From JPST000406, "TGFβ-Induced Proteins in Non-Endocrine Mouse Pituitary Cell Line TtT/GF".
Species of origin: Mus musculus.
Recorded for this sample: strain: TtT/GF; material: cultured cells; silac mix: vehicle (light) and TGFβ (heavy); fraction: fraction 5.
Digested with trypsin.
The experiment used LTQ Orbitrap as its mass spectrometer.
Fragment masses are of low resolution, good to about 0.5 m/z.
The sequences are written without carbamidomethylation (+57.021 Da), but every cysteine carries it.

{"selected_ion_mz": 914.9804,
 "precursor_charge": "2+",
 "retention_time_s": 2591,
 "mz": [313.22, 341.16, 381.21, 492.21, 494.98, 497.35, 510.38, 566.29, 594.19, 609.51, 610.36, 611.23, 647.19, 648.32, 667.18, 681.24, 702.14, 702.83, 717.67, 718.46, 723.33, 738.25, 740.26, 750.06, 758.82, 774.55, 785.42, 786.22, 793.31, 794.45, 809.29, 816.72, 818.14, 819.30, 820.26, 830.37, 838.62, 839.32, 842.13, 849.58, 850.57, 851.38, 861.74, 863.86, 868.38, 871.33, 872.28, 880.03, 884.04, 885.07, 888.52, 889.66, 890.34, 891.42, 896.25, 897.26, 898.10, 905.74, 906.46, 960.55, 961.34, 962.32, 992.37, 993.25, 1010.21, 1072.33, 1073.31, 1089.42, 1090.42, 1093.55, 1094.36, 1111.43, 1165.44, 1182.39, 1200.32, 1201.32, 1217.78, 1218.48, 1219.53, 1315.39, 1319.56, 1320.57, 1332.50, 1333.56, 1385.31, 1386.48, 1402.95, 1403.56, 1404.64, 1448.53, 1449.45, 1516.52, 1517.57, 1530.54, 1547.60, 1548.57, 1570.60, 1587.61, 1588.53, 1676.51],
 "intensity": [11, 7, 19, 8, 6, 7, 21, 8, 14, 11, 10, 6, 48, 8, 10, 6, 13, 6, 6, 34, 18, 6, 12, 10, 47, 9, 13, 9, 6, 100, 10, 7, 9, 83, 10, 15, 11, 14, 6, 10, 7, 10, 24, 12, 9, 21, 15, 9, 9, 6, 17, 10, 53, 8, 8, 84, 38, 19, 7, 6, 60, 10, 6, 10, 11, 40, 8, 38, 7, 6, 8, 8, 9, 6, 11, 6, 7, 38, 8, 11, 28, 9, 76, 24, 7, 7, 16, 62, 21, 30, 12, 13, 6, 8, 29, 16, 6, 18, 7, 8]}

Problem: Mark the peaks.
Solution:
mz,ion
381.21,y3
492.21,y4-18
497.35,b5
594.19,b6-17
611.23,b6
647.19,y5
648.32,y5 M+1
702.14,y13^2
718.46,y6
723.33,b7-17
740.26,b7
758.82,y14^2
794.45,y15^2
819.30,y7
820.26,y7 M+1
851.38,b8-17
868.38,b8
890.34,y8
891.42,y8 M+1
905.74,precursor-18^2
961.34,y9
962.32,y9 M+1
992.37,b10-18
1089.42,y10
1090.42,y10 M+1
1093.55,b11-18
1094.36,b11-17
1111.43,b11
1165.44,b12-17
1182.39,b12
1218.48,y11
1219.53,y11 M+1
1319.56,b13
1320.57,b13 M+1
1332.50,y12
1333.56,y12 M+1
1386.48,y13-17
1403.56,y13
1404.64,y13 M+1
1448.53,b14
1449.45,b14 M+1
1516.52,y14
1517.57,y14 M+1
1530.54,b15-17
1547.60,b15
1548.57,b15 M+1
1570.60,y15-17
1587.61,y15
1588.53,y15 M+1

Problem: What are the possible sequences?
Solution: {"LQALANEQAATAHEVEK(+6.02)": "confident, 99%"}

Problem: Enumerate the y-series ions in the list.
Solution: y3, y5, y6, y7, y8, y9, y10, y11, y12, y13, y14 and y15.

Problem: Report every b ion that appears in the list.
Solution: b5, b6, b7, b8, b11, b12, b13, b14 and b15.

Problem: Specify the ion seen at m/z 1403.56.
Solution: The ion observed at m/z 1403.56 is y13. It represents the last 13 residues (ANEQAATAHEVEK), charge 1+.

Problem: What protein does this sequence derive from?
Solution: Kinectin 1 (Ktn1, F8VQC7), residues 657 to 673.